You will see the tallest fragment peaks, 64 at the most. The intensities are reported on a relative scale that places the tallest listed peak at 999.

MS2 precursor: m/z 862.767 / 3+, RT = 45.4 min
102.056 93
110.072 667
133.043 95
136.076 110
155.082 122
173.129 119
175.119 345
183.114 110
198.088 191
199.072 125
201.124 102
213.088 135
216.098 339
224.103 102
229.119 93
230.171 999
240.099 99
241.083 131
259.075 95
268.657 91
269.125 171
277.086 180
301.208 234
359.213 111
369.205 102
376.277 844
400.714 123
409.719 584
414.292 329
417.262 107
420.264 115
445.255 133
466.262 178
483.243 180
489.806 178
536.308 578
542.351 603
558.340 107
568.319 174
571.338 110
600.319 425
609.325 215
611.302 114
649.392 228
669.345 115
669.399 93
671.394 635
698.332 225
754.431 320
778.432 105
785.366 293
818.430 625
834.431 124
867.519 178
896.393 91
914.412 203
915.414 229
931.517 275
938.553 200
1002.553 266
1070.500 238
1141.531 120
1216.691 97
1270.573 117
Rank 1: [TMT6plex]-ALQEM[Oxidation]LANTVEAGVESSQGGGHR [firm, 99%]
PTMs: a TMT 6/10/11-plex tag on the N-terminus and oxidation on M5 | Chemical formula: C103[13C]4H177N32[15N]O39S | Bonds covered: 16 of 22 | Source protein: Ryanodine receptor 1 (Ryr1, E9PZQ0) | Location: 78-100 | Measured neutral mass: 2585.279 Da | Residues the ladder does not order: N8-V10, G13-V14, G19-H22
Ion assignments:
immonium E 102.056
immonium H 110.072
y1 175.119
tag ion 230.171
b1 301.208
b2 414.292
y5 483.243
b3 542.351
y6 611.302
b4 671.394
y7 698.332
b5-64 754.431
y8 785.366
b5 818.430
b6-64 867.519
y9-18 896.393
y9 914.412
y9 M+1 915.414
b6 931.517
b7-64 938.553
b7 1002.553
y11 1070.500
y12 1141.531
y13 1270.573

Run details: The sample was sourced from Mus musculus. Sample conditions: strain: C57BL/6 background; material: tibialis anterior muscle; health: mixed: healthy and Duchenne muscular dystrophy models; time: 80 weeks of age; multiplexed genotypes: wild type, mdx, mdx52 (3 mice each); fraction: IEF fraction 66. Enzyme: trypsin. The mass spectrometer used was Q Exactive, with HCD as the fragmentation method.